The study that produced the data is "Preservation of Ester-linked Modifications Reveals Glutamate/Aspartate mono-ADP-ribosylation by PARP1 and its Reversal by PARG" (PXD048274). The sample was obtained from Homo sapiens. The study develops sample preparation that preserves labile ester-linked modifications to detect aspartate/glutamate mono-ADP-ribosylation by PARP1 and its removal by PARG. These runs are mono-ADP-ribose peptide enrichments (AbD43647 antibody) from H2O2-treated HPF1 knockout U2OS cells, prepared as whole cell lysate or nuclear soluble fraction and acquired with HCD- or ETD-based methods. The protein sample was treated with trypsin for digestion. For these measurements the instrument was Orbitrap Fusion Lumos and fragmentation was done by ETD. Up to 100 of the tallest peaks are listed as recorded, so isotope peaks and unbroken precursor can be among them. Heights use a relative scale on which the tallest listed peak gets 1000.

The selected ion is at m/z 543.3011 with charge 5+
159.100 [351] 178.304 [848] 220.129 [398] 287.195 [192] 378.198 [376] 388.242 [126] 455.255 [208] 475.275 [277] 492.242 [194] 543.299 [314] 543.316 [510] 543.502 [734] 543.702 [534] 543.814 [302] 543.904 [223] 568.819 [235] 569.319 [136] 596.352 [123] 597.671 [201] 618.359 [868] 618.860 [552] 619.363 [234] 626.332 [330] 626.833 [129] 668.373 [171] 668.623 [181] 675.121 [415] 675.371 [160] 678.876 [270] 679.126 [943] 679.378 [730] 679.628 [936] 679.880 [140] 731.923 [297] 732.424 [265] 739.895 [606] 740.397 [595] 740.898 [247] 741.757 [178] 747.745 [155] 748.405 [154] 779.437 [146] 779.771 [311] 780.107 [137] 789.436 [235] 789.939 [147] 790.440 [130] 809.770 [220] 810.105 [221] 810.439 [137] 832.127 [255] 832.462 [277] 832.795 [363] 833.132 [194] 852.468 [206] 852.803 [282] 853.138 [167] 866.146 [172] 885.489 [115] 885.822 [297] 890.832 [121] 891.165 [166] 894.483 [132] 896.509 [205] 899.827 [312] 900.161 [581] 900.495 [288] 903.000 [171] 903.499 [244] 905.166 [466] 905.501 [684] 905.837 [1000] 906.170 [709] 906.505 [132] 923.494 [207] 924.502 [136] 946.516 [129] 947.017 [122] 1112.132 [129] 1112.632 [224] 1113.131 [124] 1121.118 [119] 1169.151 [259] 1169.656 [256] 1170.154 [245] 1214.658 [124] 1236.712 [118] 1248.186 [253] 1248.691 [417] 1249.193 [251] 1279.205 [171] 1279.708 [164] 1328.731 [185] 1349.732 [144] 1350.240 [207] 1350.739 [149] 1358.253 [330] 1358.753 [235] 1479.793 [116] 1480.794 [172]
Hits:
- TTTGNKVFGALKGAVDGGLSIPHSTKR | almost certain, 99%
Modifications: none
Elemental formula: C118H198N36O37
Monoisotopic mass: 2711.4719 Da
Precursor error: -1.0 ppm
Precursor neutral mass: 2711.469 Da
Residues whose order the peaks leave open: T3-G4, K6-G9, A10-K12, G13-V15, G17-L19, I21-H23
Labelled peaks: c12^2 618.359, precursor^5 M+1 543.502, z15^2 739.895, z15^2 M+1 740.397, c12^2 M+1 618.860, precursor^5 M+2 543.702, c2 220.129, c4 378.198, z25^3 M+2 832.795, z1 159.100, z12^2 626.332, precursor^5 543.299, z23^3 M+1 779.771, c15^2 731.923, c26^3 M+1 852.803, z4 475.275, z25^3 M+1 832.462, precursor^4 678.876, c15^2 M+1 732.424, z25^3 832.127, z15^2 M+2 740.898, c16^2 789.436, z11^2 568.819, c12^2 M+2 619.363, precursor^5 M+3 543.904, c25^3 M+1 810.105, c25^3 809.770, z8^2 455.255, c9 923.494, c26^3 852.468, z18^3 597.671, c5 492.242, z25^3 M+3 833.132, z2 287.195, z15+H M+1 1480.794, c26^3 M+2 853.138, c16^2 M+1 789.939, z23^3 779.437, z23^3 M+2 780.107, c25^3 M+2 810.439, c9 M+1 924.502, z11^2 M+1 569.319, c16^2 M+2 790.440, z12^2 M+1 626.833, c20^2 946.516, z3 388.242, c20^2 M+1 947.017, z15+H 1479.793